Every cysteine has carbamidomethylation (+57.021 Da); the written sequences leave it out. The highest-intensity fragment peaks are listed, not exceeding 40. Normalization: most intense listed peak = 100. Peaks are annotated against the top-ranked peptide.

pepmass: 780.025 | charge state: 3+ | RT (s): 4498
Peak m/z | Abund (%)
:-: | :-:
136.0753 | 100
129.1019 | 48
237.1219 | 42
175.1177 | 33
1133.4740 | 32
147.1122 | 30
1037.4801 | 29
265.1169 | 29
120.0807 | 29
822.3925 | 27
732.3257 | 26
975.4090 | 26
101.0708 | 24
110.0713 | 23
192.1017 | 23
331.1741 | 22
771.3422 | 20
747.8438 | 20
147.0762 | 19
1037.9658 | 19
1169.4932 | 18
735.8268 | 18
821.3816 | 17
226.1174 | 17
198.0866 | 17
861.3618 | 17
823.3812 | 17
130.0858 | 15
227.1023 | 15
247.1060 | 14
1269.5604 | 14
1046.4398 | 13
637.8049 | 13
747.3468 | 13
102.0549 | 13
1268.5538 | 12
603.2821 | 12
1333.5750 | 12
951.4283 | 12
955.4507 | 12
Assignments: 147.0762 -> y1 | 603.2821 -> y5 | 732.3257 -> y6 | 861.3618 -> y7 | 975.4090 -> y8 | 1046.4398 -> y9 | 1133.4740 -> y10 | 1333.5750 -> y12 | 735.8268 -> y13^2 | 1037.4801 -> y18^2 | 265.1169 -> b2 | 247.1060 -> b2-H2O | 637.8049 -> b11-H2O^2 | 237.1219 -> a2 | 101.0708 -> Q immonium | 102.0549 -> E immonium | 110.0713 -> H immonium | 136.0753 -> Y immonium
Proposed sequence: YTTM(ox)ELIHSLSANEEDRNAQ [99%]
Calculated mass: 2337.0543 Da
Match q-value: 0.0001
Species: Marchantia polymorpha
Neutral mass: 2337.053 Da

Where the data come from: In terms of species, the sample is from Marchantia polymorpha. Experimental condition: run type: fraction series; material: thallus with rhizoids; pooled conditions: Tak-1, Tak-2, Mpfer-1, Mpmri-1; extract: strong cation exchange fractionation; fraction: SCX fraction 8. Protease: trypsin. Fragment spectra were generated by HCD and measured on Q Exactive Plus.